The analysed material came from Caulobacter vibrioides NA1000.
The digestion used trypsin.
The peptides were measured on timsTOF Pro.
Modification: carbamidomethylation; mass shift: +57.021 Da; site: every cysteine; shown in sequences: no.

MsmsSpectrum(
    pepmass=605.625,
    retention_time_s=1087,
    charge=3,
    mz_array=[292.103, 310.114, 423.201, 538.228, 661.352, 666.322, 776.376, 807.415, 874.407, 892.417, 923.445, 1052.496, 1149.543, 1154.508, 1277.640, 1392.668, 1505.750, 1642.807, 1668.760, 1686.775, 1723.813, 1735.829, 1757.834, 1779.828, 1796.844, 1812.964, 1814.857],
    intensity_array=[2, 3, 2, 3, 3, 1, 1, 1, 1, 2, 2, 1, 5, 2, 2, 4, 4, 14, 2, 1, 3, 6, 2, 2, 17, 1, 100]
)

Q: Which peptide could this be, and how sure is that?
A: GDHLDKPEFDKEQEK, 0.99

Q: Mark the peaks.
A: y5 661.352, y6 776.376, y7 923.445, y8 1052.496, y9 1149.543, y10 1277.640, y11 1392.668, y12 1505.750, y13 1642.807, y14 1757.834, b3 310.114, b4 423.201, b5 538.228, b6 666.322, b8 892.417, b10 1154.508, b14 1668.760, b3-18 292.103, b8-18 874.407, prec 1814.857

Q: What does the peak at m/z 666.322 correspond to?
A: m/z 666.322 corresponds to b6, i.e. the first 6 residues (GDHLDK), charge 1+.

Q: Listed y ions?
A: y5, y6, y7, y8, y9, y10, y11, y12, y13 and y14.